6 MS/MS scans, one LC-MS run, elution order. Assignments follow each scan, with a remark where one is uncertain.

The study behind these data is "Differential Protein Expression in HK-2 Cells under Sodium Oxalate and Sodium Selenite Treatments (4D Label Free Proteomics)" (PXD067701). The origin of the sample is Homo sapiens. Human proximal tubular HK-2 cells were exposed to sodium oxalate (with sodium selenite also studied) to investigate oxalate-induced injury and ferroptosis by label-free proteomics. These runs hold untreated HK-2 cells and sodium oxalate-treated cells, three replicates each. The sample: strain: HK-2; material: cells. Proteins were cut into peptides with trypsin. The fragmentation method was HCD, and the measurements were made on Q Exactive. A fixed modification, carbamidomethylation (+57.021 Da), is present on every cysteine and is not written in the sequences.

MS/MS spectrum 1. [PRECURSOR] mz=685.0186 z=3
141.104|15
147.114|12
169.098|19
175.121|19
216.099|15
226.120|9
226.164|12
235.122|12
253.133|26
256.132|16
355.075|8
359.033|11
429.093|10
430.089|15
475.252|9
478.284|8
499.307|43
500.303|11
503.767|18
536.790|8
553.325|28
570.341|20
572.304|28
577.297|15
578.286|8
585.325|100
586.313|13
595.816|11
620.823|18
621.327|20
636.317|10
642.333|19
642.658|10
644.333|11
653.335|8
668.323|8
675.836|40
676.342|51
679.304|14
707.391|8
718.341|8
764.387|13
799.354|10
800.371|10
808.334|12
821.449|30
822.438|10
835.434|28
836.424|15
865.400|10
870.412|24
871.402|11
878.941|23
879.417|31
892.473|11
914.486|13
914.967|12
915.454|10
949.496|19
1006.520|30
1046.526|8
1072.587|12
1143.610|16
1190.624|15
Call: GAPASPSASHPQGLDTTPKPH
Confidence: highly likely, 85%
Lower-ranked matches: none
Monoisotopic mass: 2052.0025 Da
Error: +15.3 ppm
Protein's organism: Homo sapiens
Precursor neutral mass: 2052.034 Da
Termini: one end was not made by the enzyme
Ions assigned: 253.133 [y2], 478.284 [y4], 1190.624 [y11], 595.816 [y11 2+], 835.434 [y16 2+], 878.941 [y17 2+], 226.120 [b3], 949.496 [b20 2+], 235.122 [y2-H2O], 870.412 [y17-NH3 2+], 620.823 [b14-H2O 2+], 621.327 [b14-H2O 2+ isotope]

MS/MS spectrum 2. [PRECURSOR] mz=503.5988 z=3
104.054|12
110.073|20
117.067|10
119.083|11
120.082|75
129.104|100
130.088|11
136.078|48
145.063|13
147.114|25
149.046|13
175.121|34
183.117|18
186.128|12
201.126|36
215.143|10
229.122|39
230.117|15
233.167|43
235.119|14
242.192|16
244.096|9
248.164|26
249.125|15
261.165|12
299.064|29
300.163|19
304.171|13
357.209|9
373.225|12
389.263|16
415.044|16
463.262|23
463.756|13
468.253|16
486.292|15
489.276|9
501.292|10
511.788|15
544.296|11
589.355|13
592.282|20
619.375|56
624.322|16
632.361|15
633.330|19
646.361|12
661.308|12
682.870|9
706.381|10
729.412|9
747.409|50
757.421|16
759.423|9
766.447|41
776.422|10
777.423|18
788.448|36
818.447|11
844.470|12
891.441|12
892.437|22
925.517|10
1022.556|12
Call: SGVENPHGVWAVTR
Confidence: almost certain, 99%
Lower-ranked matches: none
Monoisotopic mass: 1507.7532 Da
Error: +14.2 ppm
Protein's organism: Homo sapiens
Precursor neutral mass: 1507.775 Da
Termini: one end was not made by the enzyme
Ions assigned: 175.121 [y1], 632.361 [y5], 788.448 [y7], 925.517 [y8], 463.262 [y8 2+], 1022.556 [y9], 511.788 [y9 2+], 633.330 [y11 2+], 682.870 [y12 2+], 145.063 [b2], 357.209 [y6-H2O 2+], 624.322 [y11-H2O 2+], 117.067 [a2], 110.073 [imm(H)]

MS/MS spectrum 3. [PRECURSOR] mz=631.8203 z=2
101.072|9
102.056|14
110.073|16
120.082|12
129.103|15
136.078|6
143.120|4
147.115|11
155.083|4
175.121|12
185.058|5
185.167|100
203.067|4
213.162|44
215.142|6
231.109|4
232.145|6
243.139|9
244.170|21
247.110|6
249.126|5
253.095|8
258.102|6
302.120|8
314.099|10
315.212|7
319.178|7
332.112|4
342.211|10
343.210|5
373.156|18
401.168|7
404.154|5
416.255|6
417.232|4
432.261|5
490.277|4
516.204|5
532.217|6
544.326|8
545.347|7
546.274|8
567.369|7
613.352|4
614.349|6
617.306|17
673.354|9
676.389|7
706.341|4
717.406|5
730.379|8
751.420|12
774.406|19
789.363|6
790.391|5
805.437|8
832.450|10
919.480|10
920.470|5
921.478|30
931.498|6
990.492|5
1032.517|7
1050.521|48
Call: GGASANEMLLSGR
Confidence: highly likely, 90%
Lower-ranked matches: none
Monoisotopic mass: 1261.6085 Da
Error: +13.9 ppm
Protein's organism: Homo sapiens
Precursor neutral mass: 1261.626 Da
Termini: one end was not made by the enzyme
Ions assigned: 175.121 [y1], 232.145 [y2], 319.178 [y3], 432.261 [y4], 545.347 [y5], 676.389 [y6], 805.437 [y7], 919.480 [y8], 102.056 [imm(E)]

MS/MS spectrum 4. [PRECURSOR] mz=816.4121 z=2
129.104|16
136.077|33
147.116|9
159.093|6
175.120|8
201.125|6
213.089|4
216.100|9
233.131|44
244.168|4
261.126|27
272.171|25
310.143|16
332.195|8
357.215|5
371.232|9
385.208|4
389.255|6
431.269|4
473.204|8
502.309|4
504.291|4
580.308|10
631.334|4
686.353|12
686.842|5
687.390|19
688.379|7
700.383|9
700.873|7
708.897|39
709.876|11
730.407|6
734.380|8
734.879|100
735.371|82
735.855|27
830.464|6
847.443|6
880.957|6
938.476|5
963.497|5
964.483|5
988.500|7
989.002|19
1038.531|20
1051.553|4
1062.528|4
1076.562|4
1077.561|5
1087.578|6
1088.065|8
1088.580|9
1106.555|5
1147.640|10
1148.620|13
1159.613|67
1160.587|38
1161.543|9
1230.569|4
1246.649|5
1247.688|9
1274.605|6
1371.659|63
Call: YPPDPSQLTEDITR
Confidence: almost certain, 99%
Lower-ranked matches: none
Monoisotopic mass: 1630.7839 Da
Error: +15.8 ppm
Protein's organism: Homo sapiens
Precursor neutral mass: 1630.810 Da
Termini: one end was not made by the enzyme
Ions assigned: 175.120 [y1], 389.255 [y3], 504.291 [y4], 734.380 [y6], 847.443 [y7], 1062.528 [y9], 1159.613 [y10], 580.308 [y10 2+], 1274.605 [y11], 1371.659 [y12], 686.353 [y12 2+], 734.879 [y13 2+], 261.126 [b2], 473.204 [b4], 233.131 [a2], 213.089 [int PD], 216.100 [int SQ], 310.143 [int PPD], 136.077 [imm(Y)]

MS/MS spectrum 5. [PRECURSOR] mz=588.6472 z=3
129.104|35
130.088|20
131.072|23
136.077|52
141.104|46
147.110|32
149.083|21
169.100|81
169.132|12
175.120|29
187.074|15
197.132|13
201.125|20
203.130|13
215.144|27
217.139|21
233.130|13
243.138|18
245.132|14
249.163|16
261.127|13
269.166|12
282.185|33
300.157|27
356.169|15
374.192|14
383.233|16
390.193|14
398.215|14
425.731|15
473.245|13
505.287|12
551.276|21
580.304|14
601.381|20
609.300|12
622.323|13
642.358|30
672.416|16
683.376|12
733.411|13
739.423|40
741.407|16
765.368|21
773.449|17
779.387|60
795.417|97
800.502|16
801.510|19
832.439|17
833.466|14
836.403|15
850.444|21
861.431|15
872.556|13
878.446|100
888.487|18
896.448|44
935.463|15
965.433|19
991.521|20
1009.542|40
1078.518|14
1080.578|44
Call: unknown
Precursor neutral mass: 1762.920 Da

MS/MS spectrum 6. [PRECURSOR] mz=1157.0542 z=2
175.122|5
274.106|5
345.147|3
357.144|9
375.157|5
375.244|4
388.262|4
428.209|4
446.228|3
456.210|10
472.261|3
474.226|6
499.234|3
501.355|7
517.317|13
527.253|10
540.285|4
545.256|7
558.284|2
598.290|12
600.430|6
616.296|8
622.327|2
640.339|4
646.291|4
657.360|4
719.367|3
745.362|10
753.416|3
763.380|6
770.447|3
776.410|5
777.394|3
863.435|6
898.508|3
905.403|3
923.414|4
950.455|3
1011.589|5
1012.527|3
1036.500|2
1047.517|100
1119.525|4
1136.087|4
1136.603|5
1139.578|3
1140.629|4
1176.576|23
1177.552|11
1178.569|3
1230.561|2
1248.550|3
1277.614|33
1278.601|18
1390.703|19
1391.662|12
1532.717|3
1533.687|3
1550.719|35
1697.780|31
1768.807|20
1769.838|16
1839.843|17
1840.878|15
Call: SGETVAAFCLTEPSSGSDAASIR
Confidence: almost certain, 99%
Lower-ranked matches: none
Monoisotopic mass: 2312.0591 Da
Error: +15.0 ppm
Protein's organism: Homo sapiens
Precursor neutral mass: 2312.094 Da
Termini: one end was not made by the enzyme
Ions assigned: 175.122 [y1], 375.244 [y3], 517.317 [y5], 719.367 [y7], 776.410 [y8], 863.435 [y9], 950.455 [y10], 1047.517 [y11], 1176.576 [y12], 1277.614 [y13], 1390.703 [y14], 1550.719 [y15], 1697.780 [y16], 1768.807 [y17], 1839.843 [y18], 274.106 [b3], 375.157 [b4], 474.226 [b5], 545.256 [b6], 616.296 [b7], 763.380 [b8], 923.414 [b9], 1036.500 [b10], 1532.717 [y15-H2O], 1533.687 [y15-NH3], 357.144 [b4-H2O], 456.210 [b5-H2O], 527.253 [b6-H2O], 598.290 [b7-H2O], 745.362 [b8-H2O], 905.403 [b9-H2O], 1119.525 [b11-H2O], 1248.550 [b12-H2O], 446.228 [a5], 345.147 [int SDAA]